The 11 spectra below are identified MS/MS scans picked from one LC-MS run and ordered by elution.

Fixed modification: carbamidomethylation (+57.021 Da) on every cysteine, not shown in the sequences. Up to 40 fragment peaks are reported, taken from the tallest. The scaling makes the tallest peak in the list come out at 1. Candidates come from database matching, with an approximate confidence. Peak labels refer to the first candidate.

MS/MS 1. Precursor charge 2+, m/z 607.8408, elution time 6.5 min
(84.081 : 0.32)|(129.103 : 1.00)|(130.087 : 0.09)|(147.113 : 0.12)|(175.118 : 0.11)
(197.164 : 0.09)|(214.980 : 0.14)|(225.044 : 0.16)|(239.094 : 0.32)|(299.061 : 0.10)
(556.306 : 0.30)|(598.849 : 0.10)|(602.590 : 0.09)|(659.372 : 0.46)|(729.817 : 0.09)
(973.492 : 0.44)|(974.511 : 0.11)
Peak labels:
147.113  y_1 +K
659.372  y_6
973.492  y_9 +AQD
556.306  b_5
129.103  y_1-H2O
130.087  y_1-NH3
84.081  imm K-NH3
Candidate peptides:
* KIAQDPEASKK (confidence 90%)
Calculated mass: 1213.6667 Da | Explained intensity: 68% | Observed mass: 1213.667 Da | Stretches of unproven order: K1-I2, A3-D5, P6-K10

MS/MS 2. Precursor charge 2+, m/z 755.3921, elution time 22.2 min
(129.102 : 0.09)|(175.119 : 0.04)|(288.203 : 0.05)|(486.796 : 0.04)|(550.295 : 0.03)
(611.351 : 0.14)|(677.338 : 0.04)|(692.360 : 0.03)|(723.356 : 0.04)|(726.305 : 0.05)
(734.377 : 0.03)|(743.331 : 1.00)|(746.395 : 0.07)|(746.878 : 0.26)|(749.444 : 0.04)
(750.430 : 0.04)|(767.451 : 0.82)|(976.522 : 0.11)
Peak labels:
175.119  y_1 +R
288.203  y_2 +L
767.451  y_6
743.331  b_6
749.444  y_6-H2O
750.430  y_6-NH3
726.305  b_6-NH3
746.395  p-H2O++
746.878  p-NH3++
Candidate peptides:
* NREEVDPRPELR (confidence 90%)
Calculated mass: 1508.7696 Da | Explained intensity: 81% | Observed mass: 1508.770 Da | Stretches of unproven order: N1-D6, P7-E10

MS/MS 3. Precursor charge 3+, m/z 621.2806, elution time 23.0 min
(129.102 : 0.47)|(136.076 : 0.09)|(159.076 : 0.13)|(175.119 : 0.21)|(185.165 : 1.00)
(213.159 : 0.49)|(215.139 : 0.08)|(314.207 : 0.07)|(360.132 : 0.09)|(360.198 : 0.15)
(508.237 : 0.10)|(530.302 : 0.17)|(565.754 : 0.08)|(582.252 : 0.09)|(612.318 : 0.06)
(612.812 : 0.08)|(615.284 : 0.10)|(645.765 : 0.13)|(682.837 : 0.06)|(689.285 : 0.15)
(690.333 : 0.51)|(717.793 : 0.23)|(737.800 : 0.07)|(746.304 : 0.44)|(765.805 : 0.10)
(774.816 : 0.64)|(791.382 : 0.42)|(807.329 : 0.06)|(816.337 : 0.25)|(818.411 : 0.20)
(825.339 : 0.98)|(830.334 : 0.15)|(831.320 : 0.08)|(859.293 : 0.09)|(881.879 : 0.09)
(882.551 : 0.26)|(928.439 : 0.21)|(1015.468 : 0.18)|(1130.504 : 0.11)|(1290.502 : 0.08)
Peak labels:
175.119  y_1 +R
360.198  y_3 +NA
530.302  y_5 +GI
690.333  y_6 +C
791.382  y_7 +T
928.439  y_8 +H
1015.468  y_9 +S
508.237  y_9++
1130.504  y_10 +D
565.754  y_10++
645.765  y_11++ +C
689.285  y_12++ +S
717.793  y_13++ +G
746.304  y_14++ +G
774.816  y_15++ +G
825.339  y_16++ +T
881.879  y_17++ +L
213.159  b_2 +VL
314.207  b_3 +T
765.805  y_15-H2O++
816.337  y_16-H2O++
185.165  a_2
159.076  int(TG)
215.139  int(LT)
Candidate peptides:
* VLTGGGSCDSHTCGINAR (confidence 99%)
Calculated mass: 1860.8207 Da | Explained intensity: 77% | Observed mass: 1860.820 Da | Stretches of unproven order: G14-I15, N16-A17

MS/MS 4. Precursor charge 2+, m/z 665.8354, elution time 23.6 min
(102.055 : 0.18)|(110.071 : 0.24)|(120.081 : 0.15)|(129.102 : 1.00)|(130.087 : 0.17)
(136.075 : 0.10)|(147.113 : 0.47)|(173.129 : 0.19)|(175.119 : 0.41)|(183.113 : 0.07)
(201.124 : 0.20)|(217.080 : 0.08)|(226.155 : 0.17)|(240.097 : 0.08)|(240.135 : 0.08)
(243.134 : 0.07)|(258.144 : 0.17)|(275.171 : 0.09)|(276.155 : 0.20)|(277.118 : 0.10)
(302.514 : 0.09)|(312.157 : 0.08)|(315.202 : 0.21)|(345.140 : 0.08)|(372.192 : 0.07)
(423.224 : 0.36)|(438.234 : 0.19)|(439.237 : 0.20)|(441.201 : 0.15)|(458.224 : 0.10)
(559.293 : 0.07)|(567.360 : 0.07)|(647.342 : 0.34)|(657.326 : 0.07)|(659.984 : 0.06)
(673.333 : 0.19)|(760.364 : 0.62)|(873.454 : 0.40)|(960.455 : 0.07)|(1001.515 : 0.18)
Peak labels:
175.119  y_1 +R
559.293  y_5
673.333  y_6 +N
760.364  y_7 +S
873.454  y_8 +L
1001.515  y_9 +Q
201.124  b_2 +LS
458.224  b_4 +EQ
183.113  b_2-H2O
312.157  b_3-H2O
441.201  b_4-NH3
173.129  a_2
657.326  p-NH3++
345.140  int(SEQ)
102.055  imm E
Candidate peptides:
* LSEQLSNNAQAR (confidence 90%)
Calculated mass: 1329.6637 Da | Explained intensity: 38% | Observed mass: 1329.656 Da | Stretches of unproven order: L1-S2, N8-A11

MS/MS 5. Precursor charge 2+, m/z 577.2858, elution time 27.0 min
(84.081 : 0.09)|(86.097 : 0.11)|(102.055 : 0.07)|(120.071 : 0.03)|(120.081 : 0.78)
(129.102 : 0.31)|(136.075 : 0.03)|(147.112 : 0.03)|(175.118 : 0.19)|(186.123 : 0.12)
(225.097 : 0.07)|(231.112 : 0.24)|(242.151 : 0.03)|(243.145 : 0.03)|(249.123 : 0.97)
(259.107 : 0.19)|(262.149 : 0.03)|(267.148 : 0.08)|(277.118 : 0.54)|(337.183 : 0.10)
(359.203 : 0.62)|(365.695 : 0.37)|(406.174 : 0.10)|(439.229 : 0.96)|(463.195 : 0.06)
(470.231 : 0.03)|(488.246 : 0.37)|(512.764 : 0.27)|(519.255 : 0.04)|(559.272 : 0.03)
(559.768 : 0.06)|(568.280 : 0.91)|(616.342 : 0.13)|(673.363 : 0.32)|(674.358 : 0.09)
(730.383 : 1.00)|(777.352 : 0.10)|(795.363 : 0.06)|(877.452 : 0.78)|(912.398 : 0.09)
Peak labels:
175.118  y_1 +R
262.149  y_2 +S
359.203  y_3 +P
488.246  y_4 +E
616.342  y_5 +K
673.363  y_6 +G
337.183  y_6++
730.383  y_7 +G
365.695  y_7++
877.452  y_8 +F
439.229  y_8++
512.764  y_9++ +F
277.118  b_2 +EF
795.363  b_7
470.231  y_4-H2O
259.107  b_2-H2O
406.174  b_3-H2O
463.195  b_4-H2O
777.352  b_7-H2O
102.055  a_1
249.123  a_2
568.280  p-H2O++
186.123  int(GK)
243.145  int(GGK)
84.081  imm K-NH3
120.081  imm F
Candidate peptides:
* EFFGGKEPSR (confidence 99%)
Calculated mass: 1152.5564 Da | Explained intensity: 88% | Observed mass: 1152.557 Da | Stretches of unproven order: none

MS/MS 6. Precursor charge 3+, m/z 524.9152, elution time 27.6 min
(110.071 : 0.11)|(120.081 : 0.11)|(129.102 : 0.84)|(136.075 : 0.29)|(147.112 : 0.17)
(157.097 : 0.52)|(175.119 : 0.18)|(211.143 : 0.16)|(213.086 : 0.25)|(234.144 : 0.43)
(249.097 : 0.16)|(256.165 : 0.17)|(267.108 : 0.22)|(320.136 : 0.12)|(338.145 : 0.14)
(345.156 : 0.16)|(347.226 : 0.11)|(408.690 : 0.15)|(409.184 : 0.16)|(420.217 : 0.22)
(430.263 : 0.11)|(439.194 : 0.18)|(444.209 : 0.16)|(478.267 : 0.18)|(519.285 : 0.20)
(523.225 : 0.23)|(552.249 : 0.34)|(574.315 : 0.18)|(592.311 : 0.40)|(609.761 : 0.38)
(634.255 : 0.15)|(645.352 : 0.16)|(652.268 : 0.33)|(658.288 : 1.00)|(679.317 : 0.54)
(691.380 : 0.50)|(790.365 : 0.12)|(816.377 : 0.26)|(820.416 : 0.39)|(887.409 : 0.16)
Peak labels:
147.112  y_1 +K
234.144  y_2 +S
347.226  y_3 +I
478.267  y_4 +M
592.311  y_5 +N
691.380  y_6 +V
820.416  y_7 +E
267.108  b_2 +EH
338.145  b_3 +A
409.184  b_4 +A
523.225  b_5 +N
652.268  b_6 +E
129.102  y_1-H2O
249.097  b_2-H2O
320.136  b_3-H2O
634.255  b_6-H2O
345.156  int(VNM)
444.209  int(TEVN)
110.071  imm H
Candidate peptides:
* EHAANETEVNMISK (confidence 99%)
Calculated mass: 1571.7250 Da | Explained intensity: 47% | Observed mass: 1571.724 Da | Stretches of unproven order: E1-H2

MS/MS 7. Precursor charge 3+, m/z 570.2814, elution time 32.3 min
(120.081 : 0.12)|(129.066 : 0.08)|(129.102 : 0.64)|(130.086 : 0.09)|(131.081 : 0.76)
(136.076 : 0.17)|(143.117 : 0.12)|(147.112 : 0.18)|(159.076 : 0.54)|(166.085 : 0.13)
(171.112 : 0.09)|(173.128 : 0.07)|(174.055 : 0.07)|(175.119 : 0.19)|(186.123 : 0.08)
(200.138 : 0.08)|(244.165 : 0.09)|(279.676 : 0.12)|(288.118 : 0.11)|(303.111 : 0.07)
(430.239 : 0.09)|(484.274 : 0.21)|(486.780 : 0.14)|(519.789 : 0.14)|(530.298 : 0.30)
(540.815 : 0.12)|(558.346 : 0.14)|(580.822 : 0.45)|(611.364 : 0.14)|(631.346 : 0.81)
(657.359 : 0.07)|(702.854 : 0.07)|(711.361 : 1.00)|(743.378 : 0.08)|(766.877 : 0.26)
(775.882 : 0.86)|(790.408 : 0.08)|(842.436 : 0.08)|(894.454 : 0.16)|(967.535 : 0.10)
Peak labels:
175.119  y_1 +R
558.346  y_4 +NRI
279.676  y_4++
430.239  y_7++ +VSD
486.780  y_8++ +I
530.298  y_9++ +S
580.822  y_10++ +T
631.346  y_11++ +T
711.361  y_12++ +C
775.882  y_13++ +E
159.076  b_2 +SA
288.118  b_3 +E
743.378  y_6-NH3
702.854  y_12-NH3++
766.877  y_13-H2O++
131.081  a_2
Candidate peptides:
* SAECTTSIVSDNRIR (confidence 99%)
Calculated mass: 1707.8210 Da | Explained intensity: 65% | Observed mass: 1707.822 Da | Stretches of unproven order: S1-A2, V9-D11, N12-I14

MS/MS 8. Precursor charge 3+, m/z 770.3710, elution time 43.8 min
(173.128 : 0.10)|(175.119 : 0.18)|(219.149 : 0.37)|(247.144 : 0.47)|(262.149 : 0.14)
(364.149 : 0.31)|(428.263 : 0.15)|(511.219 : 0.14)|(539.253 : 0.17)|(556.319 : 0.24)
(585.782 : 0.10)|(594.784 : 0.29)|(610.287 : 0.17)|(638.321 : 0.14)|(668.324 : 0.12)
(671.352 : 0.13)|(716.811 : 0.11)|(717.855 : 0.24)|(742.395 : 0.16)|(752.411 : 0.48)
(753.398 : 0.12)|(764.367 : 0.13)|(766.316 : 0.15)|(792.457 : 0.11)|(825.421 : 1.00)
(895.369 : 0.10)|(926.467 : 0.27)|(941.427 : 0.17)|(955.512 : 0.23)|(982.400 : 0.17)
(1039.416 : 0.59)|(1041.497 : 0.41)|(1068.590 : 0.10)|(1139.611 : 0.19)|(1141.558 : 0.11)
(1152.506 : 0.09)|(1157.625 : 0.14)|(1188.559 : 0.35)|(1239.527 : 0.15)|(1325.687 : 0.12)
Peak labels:
766.316  y_7
895.369  y_8 +E
982.400  y_9 +S
1039.416  y_10 +G
1152.506  y_11 +L
1239.527  y_12 +S
1041.497  y_21++
1157.625  b_12
1139.611  b_12-H2O
764.367  p-H2O+++
Candidate peptides:
* KVASQLGADSLSLGSENEDSSSK (confidence 90%)
Calculated mass: 2308.1030 Da | Explained intensity: 24% | Observed mass: 2308.091 Da | Stretches of unproven order: K1-V2, A3-L11, N17-K23

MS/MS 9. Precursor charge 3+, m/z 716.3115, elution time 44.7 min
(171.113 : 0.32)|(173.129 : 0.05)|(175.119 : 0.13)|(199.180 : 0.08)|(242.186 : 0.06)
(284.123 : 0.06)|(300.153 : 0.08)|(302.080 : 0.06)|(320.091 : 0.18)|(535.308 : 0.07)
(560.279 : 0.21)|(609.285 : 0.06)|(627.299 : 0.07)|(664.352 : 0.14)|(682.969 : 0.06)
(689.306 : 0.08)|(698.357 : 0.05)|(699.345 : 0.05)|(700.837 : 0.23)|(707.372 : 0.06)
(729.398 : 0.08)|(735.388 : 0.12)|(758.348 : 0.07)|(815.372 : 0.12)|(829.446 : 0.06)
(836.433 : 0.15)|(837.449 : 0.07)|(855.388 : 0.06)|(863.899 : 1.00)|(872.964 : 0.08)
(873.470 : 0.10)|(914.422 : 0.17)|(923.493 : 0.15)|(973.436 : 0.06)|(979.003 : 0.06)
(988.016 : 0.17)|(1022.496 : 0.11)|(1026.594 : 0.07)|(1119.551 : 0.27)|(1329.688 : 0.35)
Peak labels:
175.119  y_1 +R
627.299  y_10++
700.837  y_11++ +F
758.348  y_12++ +D
815.372  y_13++ +N
863.899  y_14++ +P
914.422  y_15++ +T
320.091  b_3 +DGM[Oxidation]
855.388  y_14-NH3++
302.080  b_3-H2O
Candidate peptides:
* DGM[Oxidation]TPNDFGQAYRPYNER (confidence 90%)
Calculated mass: 2145.9174 Da | Explained intensity: 38% | Observed mass: 2145.913 Da | Stretches of unproven order: D1-M3, G9-E17

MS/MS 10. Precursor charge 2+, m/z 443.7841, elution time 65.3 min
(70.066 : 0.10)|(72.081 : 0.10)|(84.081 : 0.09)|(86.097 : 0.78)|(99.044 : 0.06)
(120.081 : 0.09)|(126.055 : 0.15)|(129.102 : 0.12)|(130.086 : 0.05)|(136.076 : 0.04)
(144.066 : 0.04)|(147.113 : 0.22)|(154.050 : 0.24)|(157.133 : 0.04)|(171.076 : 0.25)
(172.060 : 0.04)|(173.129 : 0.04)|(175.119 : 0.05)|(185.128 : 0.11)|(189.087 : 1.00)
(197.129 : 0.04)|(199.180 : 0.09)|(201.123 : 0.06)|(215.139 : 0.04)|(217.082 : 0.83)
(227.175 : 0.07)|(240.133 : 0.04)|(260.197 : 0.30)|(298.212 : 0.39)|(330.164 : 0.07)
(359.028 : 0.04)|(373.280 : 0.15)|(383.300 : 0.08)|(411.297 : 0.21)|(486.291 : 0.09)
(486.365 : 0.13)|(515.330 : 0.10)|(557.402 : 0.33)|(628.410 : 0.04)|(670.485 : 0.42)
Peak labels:
147.113  y_1 +K
260.197  y_2 +L
373.280  y_3 +I
486.365  y_4 +L
557.402  y_5 +A
670.485  y_6 +L
217.082  b_2 +SE
330.164  b_3 +L
129.102  y_1-H2O
130.086  y_1-NH3
189.087  a_2
157.133  int(LA-CO)
185.128  int(LA)
199.180  int(LI-CO)
227.175  int(LI)
298.212  int(LAL)
411.297  int(LALI)
84.081  imm K-NH3
86.097  imm L/I
Candidate peptides:
* SELALILK (confidence 99%)
Calculated mass: 885.5535 Da | Explained intensity: 76% | Observed mass: 885.554 Da | Stretches of unproven order: S1-E2

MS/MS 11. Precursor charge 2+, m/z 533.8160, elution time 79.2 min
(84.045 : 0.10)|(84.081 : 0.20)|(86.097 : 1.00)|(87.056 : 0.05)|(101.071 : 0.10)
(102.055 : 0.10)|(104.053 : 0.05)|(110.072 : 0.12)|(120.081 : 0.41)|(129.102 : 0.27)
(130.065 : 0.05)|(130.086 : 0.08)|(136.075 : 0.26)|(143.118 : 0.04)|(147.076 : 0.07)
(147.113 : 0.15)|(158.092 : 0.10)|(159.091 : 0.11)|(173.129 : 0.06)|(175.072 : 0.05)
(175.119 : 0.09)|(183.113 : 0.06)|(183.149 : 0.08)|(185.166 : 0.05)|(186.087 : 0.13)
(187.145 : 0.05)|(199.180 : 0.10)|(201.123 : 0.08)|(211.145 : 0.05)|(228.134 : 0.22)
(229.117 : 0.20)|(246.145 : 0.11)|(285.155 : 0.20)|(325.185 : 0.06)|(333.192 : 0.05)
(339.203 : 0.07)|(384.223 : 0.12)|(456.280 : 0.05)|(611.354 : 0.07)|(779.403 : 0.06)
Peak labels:
246.145  y_2 +QV
456.280  y_4 +PI
186.087  b_2 +NA
285.155  b_3 +V
384.223  b_4 +V
611.354  b_6 +IN
228.134  y_2-H2O
229.117  y_2-NH3
87.056  a_1
158.092  a_2
325.185  int(INP)
339.203  int(PIQ)
84.045  imm Q-NH3
86.097  imm L/I
101.071  imm Q
Candidate peptides:
* NAVVINPIQV (confidence 99%)
Calculated mass: 1065.6182 Da | Explained intensity: 49% | Observed mass: 1065.617 Da | Stretches of unproven order: N1-A2, I5-N6, P7-I8, Q9-V10

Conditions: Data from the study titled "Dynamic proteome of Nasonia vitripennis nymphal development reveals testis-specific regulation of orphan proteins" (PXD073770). The biological material was derived from Nasonia vitripennis. Cleavage enzyme: trypsin. MS instrument: Q Exactive HF.